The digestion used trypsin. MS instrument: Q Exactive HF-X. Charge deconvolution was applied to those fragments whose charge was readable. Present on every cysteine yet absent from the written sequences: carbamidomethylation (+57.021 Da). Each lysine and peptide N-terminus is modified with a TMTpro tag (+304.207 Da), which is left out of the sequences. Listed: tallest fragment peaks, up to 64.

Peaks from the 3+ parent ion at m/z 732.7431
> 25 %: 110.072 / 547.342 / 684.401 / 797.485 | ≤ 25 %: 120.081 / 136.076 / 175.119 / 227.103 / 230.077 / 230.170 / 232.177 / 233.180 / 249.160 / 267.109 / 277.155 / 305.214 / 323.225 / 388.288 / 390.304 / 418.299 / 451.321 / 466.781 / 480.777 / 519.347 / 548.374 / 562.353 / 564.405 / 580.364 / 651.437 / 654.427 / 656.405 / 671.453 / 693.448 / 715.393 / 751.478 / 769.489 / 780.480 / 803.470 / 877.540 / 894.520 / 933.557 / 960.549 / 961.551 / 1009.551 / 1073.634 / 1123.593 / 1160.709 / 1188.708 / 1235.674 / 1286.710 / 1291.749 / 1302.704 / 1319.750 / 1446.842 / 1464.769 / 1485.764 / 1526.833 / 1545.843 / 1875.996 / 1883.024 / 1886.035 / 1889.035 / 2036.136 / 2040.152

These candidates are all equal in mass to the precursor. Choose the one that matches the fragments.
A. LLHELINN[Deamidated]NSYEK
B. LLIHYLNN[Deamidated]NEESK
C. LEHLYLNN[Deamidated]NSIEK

Choice C, LEHLYLNN[Deamidated]NSIEK.

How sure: 0.95
Peak identities: 110.07 is imm H, 136.08 is imm Y, 230.08 is int(NN[Deamidated]), 249.16 is int(LY-CO), 267.11 is int(EH), 277.16 is int(LY), 305.21 is tag ion, 390.30 is a_1, 418.30 is b_1, 451.32 is y_1, 480.78 is b_5^2, 519.35 is a_2, 547.34 is b_2, 562.35 is y_2-H2O, 580.36 is y_2, 656.41 is a_3, 684.40 is b_3, 693.45 is y_3, 769.49 is a_4, 780.48 is y_4, 797.49 is b_4, 894.52 is y_5, 960.55 is b_5, 1009.55 is y_6, 1073.63 is b_6, 1123.59 is y_7, 1302.70 is b_8, 1485.76 is b_10-H2O